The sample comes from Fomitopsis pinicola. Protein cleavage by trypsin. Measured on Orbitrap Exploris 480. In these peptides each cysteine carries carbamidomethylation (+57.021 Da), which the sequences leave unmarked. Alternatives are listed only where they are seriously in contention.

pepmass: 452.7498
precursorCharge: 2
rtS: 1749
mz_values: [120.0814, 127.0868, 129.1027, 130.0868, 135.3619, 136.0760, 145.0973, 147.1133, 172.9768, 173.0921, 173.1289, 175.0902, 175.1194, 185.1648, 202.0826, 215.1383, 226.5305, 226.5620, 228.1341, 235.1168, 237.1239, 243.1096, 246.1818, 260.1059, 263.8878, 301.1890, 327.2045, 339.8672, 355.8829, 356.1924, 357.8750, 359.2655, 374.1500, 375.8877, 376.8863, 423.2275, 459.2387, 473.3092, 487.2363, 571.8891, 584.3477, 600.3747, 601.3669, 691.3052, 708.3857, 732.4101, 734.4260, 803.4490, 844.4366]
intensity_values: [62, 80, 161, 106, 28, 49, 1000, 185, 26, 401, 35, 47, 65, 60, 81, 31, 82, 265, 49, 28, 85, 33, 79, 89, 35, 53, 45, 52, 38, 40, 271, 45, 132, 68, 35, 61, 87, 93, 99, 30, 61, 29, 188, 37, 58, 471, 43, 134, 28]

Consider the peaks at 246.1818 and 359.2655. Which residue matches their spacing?
Here the gap is 113.0837, a match for leucine or isoleucine (L/I) with its residue mass of 113.0841.

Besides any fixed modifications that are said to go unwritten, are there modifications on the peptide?
No modifications to list.

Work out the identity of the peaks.
147.11 (y1+ +K) | 246.18 (y2+ +V) | 359.27 (y3+ +L) | 473.31 (y4+ +N) | 601.37 (y5+ +Q) | 301.19 (y5++) | 732.41 (y6+ +M) | 803.45 (y7+ +A) | 173.09 (b2+ +TA) | 129.10 (y1-H2O+) | 130.09 (y1-NH3+) | 584.35 (y5-NH3+) | 145.10 (a2+) | 228.13 (NL internal) | 243.11 (QN internal) | 260.11 (MQ internal) | 327.20 (NLV internal) | 356.19 (QNL internal) | 374.15 (MQN internal) | 487.24 (MQNL internal)

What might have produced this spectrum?
TAMQNLVK [confident, 99%]